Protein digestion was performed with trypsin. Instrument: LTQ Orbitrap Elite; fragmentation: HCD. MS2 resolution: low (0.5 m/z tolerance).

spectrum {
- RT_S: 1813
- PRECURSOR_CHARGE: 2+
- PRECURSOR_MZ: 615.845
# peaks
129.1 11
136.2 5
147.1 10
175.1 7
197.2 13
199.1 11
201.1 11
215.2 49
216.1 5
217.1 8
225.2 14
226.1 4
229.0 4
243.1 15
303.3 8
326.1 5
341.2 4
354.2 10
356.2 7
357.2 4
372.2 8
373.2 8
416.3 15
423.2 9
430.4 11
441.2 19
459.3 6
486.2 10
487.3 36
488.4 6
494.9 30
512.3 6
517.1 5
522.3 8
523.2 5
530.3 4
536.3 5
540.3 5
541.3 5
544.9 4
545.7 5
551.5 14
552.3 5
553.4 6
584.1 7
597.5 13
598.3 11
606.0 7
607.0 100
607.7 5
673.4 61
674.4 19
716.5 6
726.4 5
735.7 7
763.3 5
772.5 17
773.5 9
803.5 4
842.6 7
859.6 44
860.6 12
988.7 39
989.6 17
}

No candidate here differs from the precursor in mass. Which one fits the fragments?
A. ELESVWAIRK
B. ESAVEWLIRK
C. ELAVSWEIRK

A fits best. A count of matched b and y ions gives 14 for A, 6 for B and 9 for C.

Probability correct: 99%
Peak annotations: 147.1 y1; 303.3 y2; 416.3 y3; 487.3 y4; 673.4 y5; 772.5 y6; 859.6 y7; 430.4 y7++; 988.7 y8; 494.9 y8++; 551.5 y9++; 243.1 b2; 372.2 b3; 459.3 b4; 129.1 y1-H2O; 842.6 y7-NH3; 225.2 b2-H2O; 354.2 b3-H2O; 441.2 b4-H2O; 540.3 b5-H2O; 726.4 b6-H2O; 215.2 a2; 530.3 a5; 607.0 precursor-H2O++; 488.4 y4 isotope; 674.4 y5 isotope; 773.5 y6 isotope; 860.6 y7 isotope; 989.6 y8 isotope